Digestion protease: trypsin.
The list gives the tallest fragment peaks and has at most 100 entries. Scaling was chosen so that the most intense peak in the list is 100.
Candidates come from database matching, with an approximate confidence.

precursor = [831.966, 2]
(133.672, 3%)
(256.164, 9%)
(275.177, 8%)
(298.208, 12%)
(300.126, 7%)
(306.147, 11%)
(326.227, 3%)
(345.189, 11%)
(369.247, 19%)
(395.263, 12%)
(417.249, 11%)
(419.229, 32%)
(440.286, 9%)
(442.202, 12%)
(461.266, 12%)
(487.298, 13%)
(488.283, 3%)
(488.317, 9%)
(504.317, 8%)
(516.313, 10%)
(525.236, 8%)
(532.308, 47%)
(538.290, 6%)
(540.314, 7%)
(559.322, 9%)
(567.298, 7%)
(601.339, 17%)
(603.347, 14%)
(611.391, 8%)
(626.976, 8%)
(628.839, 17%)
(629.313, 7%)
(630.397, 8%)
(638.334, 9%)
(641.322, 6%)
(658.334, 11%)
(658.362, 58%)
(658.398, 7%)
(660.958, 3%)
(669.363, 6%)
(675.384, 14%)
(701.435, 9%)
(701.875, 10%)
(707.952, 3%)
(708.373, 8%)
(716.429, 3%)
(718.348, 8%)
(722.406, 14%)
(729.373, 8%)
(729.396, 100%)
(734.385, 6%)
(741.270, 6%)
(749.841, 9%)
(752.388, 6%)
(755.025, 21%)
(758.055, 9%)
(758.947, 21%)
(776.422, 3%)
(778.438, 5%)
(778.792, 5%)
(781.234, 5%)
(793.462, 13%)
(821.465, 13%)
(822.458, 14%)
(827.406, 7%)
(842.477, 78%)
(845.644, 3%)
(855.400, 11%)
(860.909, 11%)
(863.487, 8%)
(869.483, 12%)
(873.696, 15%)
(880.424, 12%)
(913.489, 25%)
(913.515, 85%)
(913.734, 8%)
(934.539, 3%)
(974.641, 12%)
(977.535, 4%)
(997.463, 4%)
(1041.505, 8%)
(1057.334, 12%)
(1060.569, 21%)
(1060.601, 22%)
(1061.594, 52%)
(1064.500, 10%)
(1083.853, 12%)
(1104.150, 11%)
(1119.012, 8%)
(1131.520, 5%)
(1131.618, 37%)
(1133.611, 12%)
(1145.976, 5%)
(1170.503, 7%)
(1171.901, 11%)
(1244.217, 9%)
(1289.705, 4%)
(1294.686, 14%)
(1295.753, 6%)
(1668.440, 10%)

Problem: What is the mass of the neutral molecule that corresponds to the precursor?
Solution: With 1.00728 as the proton mass, (m/z − 1.00728) × 2 = 1661.917 Da.

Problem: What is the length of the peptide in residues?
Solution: 16 amino acid residues.

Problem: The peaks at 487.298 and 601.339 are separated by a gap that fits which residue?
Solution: Difference 114.041, in line with asparagine (N) (residue mass 114.043).

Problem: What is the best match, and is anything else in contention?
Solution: ALLAYAFALAGNQALR
Assignment confidence: almost certain
Lower-ranked matches: none in contention

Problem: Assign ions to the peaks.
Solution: internal ALA 256.164, b3+ 298.208, internal GNQ 300.126, b4+ 369.247, internal LAYA 419.229, y4+ 487.298, a5+ 504.317, b5+ 532.308, y5+ 601.339, b6+ 603.347, y6+ 658.362, y7+ 729.396, a8+ 793.462, b8+ 821.465, y8+ 842.477, y9+ 913.515, b9+ 934.539, y10+ 1060.601, y11+ 1131.618, y12+ 1294.686